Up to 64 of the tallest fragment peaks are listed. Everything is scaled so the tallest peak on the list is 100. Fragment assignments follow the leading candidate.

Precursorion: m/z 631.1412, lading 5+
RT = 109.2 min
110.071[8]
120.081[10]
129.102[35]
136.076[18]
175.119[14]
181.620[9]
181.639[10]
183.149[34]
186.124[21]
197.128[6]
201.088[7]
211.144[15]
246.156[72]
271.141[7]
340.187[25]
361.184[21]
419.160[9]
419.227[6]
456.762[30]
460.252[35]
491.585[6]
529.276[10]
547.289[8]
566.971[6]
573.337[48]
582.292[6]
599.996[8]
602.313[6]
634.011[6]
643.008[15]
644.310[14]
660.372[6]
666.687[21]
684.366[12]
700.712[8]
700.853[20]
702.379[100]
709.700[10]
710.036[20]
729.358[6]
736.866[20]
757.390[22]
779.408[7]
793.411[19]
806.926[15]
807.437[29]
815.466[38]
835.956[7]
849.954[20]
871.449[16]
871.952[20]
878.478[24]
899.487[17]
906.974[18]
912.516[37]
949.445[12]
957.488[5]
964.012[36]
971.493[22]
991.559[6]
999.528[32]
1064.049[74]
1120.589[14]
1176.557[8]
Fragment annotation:
  110.071 immonium H
  136.076 immonium Y
  175.119 y1
  183.149 internal PL-CO
  186.124 b2
  201.088 internal EA
  211.144 internal PL
  246.156 y2
  340.187 internal EPL
  361.184 y3
  456.762 y8 2+
  460.252 y4
  491.585 b13 3+
  529.276 b14 3+
  566.971 b15 3+
  573.337 y5
  599.996 b16 3+
  643.008 b17 3+
  666.687 b18 3+
  684.366 y6-H2O
  702.379 y6
  709.700 b19 3+
  710.036 b19 3+ isotope
  736.866 b13 2+
  793.411 b14 2+
  815.466 y7
  849.954 b15 2+
  899.487 b16 2+
  912.516 y8
  964.012 b17 2+
  999.528 b18 2+
  1064.049 b19 2+
  1120.589 b20 2+
Proposed peptide: GKPGYEHLNEPLHILVEAELPIEIVDAR
Estimated confidence: 0.99
Modified residues: none | Elemental formula: C143H227N37O43 | Calculated monoisotopic mass: 3150.6713 Da | Mass error: -0.5 ppm | Explained intensity: 69% | Cleavages seen: 16 of 27 | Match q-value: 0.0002 | Measured neutral mass: 3150.670 Da | Stretches of unproven order: G1-K2, P3-H13

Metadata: The analysed material came from Arabidopsis thaliana. Digested with trypsin. How were the spectra acquired? On Orbitrap Fusion, using HCD.